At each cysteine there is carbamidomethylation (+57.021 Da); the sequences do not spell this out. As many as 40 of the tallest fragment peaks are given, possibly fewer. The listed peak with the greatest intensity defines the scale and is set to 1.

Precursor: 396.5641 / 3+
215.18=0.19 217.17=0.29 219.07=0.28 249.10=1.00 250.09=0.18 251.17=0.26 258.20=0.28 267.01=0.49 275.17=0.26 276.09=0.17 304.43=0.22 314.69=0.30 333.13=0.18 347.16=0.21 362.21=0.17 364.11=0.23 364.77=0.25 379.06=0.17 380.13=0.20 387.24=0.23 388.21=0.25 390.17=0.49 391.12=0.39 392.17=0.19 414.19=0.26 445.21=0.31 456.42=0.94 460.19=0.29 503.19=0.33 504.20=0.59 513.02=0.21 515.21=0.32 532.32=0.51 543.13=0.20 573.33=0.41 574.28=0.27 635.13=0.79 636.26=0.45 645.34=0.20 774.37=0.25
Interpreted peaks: y_2 at 275.17, y_3 at 388.21, y_4 at 445.21, y_5 at 532.32, y_5(2+) at 267.01, y_6 at 645.34, y_7 at 774.37, y_8(2+) at 456.42, b_3 at 414.19, b_4 at 543.13, a_2 at 249.10
ID: YIHEISGLKK
How sure: confident, 99%
Could also be: none close
Cleavages seen: 7 of 9
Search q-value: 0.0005
From protein: Histidinol-phosphatase (hisK, O34411)
Precursor neutral mass: 1186.670 Da
Residues whose order the peaks leave open: Y1-I2

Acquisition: Organism(s): Bacillus subtilis subsp. subtilis NCIB 3610 = ATCC 6051 = DSM 10. Experimental condition: strain: NCIB 3610; material: pellicle biofilm cells; time: 32 h. Cleavage enzyme: trypsin. Spectra were acquired by HCD fragmentation. Expect fragment mass errors of up to 0.5 m/z.